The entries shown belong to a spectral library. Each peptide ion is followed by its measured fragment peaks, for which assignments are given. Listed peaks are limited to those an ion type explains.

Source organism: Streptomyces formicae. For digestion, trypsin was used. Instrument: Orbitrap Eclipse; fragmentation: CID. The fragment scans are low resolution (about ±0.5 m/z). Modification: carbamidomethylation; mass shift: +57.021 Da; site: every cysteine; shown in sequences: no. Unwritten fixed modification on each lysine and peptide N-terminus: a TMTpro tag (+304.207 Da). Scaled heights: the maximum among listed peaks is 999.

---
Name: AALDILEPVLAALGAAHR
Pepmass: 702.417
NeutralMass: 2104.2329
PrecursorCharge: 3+
mz: [312.2,383.2,454.2,511.3,512.3,538.4,614.0,624.3,659.4,670.9,675.5,695.4,706.4,741.9,766.5,788.5,789.5,879.6,880.5,901.5,966.5,1030.6,1031.6,1075.6]
intensity: [124,101,127,592,180,498,145,257,141,238,359,225,149,309,363,448,273,192,120,112,153,999,777,421]
annotation: ["y2","y3","y4","y5","y5 M+1","y11^2+","b9^2+","y6","y13^2+","b10^2+","b4","y7","b11^2+","b12^2+","y8","b5","b5 M+1","y9","y9 M+1","b6","b17^2+","b7","b7 M+1","y11"]
Match confidence: very strong

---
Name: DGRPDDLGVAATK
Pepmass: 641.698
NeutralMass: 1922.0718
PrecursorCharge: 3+
mz: [420.2,423.2,451.3,480.7,552.4,606.8,623.5,650.9,694.5,736.9,752.4,963.6,964.6,1078.6]
intensity: [63,58,84,100,42,999,102,34,36,21,117,54,18,29]
annotation: ["b1","b5^2+","y1","b6^2+","y2","b9-18^2+ or b9-17^2+","y3","b10^2+","y4","b12^2+","y12^2+","y7","y7 M+1","y8"]
Match confidence: very strong

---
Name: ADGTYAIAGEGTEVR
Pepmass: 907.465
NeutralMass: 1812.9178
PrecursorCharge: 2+
mz: [274.1,376.3,491.3,548.2,561.3,621.2,649.3,747.4,812.3,818.5,883.4,898.5,996.5,1002.5,1067.5,1165.5,1253.6,1254.6,1266.6,1306.7,1323.6,1324.6,1438.7,1439.7,1522.7,1540.7,1639.8,1640.8]
intensity: [62,74,377,25,278,27,95,125,43,142,195,276,246,134,151,129,285,25,33,38,999,130,289,49,47,125,112,28]
annotation: ["y2","b1","b2","b3","y5","a4","b4","y7","b5","y8","b6","prec-18^2+","b7","y10","b8","y11","b10","b10 M+1","y12","y13-17","y13","y13 M+1","y14","y14 M+1","b13-18","b13","b14","b14 M+1"]
Match confidence: very strong

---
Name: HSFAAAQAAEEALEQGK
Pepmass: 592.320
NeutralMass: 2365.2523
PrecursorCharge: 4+
mz: [318.7,451.3,508.3,544.8,580.4,636.4,637.4,639.6,644.8,709.3,744.9,748.4,765.5,766.5,801.4,865.9]
intensity: [130,334,999,86,108,344,77,498,117,205,956,43,148,32,456,283]
annotation: ["y3^2+","y1","y2","b8^2+","b9^2+","y3","y3 M+1","y9^2+","b10^2+","b11^2+","b12^2+","y4-17","y4","y4 M+1","b13^2+","b14^2+"]
Match confidence: very strong

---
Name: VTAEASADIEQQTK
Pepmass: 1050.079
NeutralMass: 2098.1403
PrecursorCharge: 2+
mz: [376.2,404.3,451.3,505.3,552.3,576.4,680.4,705.4,776.4,790.6,791.4,808.4,863.4,916.5,934.4,935.5,937.4,1162.6,1165.6,1236.6,1291.7,1292.6,1323.8,1324.6,1394.7,1395.7,1419.7,1523.8,1547.8,1576.8,1594.8,1595.7,1648.7,1695.9,1696.9]
intensity: [151,334,305,250,295,243,398,833,779,131,243,431,331,301,317,231,543,672,703,240,999,113,462,193,776,197,431,269,402,102,376,97,586,874,245]
annotation: ["a1","b1","y1","b2","y2","b3","y3","b4","b5","y4-18","y4-17","y4","b6","b7-18","b7","b7 M+1","y5","b9","y7","y8","b10","b10 M+1","y9","y9 M+1","y10","y10 M+1","b11","y11","b12","y12-18","y12","y12 M+1","b13","y13","y13 M+1"]
Match confidence: very strong

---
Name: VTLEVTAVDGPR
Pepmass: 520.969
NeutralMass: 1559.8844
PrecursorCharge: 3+
mz: [272.1,329.2,358.1,374.4,407.7,423.8,444.2,445.2,465.3,472.2,474.2,500.8,505.2,509.8,515.0,543.3,544.2,559.3,614.4,615.4,618.4,715.4,716.4,747.5,748.5,814.5,846.5,847.4]
intensity: [51,299,95,88,71,272,318,51,135,28,397,999,97,279,123,491,117,599,249,38,58,232,55,185,36,23,95,23]
annotation: ["y2","y3","y7^2+","b4^2+","y8^2+","b5^2+","y4","y4 M+1","b6-18^2+","y9^2+","b6^2+","b7-18^2+","b2","b7^2+","prec-18^3+","y5","y5 M+1","b8^2+","y6","y6 M+1","b3","y7","y7 M+1","b4","b4 M+1","y8","b5","b5 M+1"]
Match confidence: very strong